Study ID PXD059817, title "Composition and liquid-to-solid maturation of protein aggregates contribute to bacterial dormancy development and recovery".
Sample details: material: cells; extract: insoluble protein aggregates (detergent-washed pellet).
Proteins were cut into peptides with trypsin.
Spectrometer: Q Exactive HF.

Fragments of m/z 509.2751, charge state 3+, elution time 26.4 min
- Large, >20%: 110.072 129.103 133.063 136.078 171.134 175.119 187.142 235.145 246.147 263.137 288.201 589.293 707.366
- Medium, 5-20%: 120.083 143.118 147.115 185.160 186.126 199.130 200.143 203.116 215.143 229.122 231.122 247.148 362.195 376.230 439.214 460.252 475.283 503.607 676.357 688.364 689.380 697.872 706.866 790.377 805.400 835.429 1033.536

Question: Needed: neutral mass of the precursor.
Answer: From (m/z − 1.00728) × 3 we get 1524.803 Da.

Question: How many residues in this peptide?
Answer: The peptide is 14 residues long.

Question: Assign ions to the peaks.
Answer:
175.12 y1 +R
288.20 y2 +I
460.25 y4 +GD
589.29 y5 +E
688.36 y6 +V
835.43 y7 +F
1033.54 y9 +PT
706.87 y13(2+)
247.15 b5(2+)
676.36 b13(2+)
697.87 y13-H2O(2+)
475.28 b5-H2O
143.12 a2
200.14 a3
503.61 p-NH3(3+)
110.07 immonium H
120.08 immonium F
707.37 y13(2+) isotope

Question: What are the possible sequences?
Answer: LGGKHPTFVEGDIR 99%